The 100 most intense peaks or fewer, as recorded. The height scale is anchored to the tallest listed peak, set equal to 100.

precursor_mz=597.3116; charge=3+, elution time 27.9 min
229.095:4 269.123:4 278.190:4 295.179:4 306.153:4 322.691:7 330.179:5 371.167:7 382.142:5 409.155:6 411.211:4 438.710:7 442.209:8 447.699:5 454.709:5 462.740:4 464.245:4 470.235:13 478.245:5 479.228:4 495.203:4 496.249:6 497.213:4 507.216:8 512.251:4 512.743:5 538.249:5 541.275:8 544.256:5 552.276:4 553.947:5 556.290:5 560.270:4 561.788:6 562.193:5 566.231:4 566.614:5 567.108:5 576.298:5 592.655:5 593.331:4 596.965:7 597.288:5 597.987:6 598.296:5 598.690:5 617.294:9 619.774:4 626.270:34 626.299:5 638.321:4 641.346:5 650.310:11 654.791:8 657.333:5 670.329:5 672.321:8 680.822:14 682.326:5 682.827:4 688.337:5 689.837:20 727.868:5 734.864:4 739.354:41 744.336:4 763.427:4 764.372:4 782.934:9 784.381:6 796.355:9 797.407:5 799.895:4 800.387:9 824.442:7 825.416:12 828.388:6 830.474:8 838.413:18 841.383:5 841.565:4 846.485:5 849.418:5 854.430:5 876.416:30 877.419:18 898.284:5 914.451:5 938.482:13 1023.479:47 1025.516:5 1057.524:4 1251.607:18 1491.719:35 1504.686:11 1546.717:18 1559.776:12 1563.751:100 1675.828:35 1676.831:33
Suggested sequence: unassigned
Observed mass: 1788.913 Da

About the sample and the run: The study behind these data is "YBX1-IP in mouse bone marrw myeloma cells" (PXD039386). The analysed material came from Mus musculus. The sample: material: bone marrow myeloma cells; treatment: immunoprecipitation with anti-YBX1 antibody; extract: YBX1 immunoprecipitate, in-gel trypsin digest. Digest: trypsin. Instrument: Q Exactive HF, CID.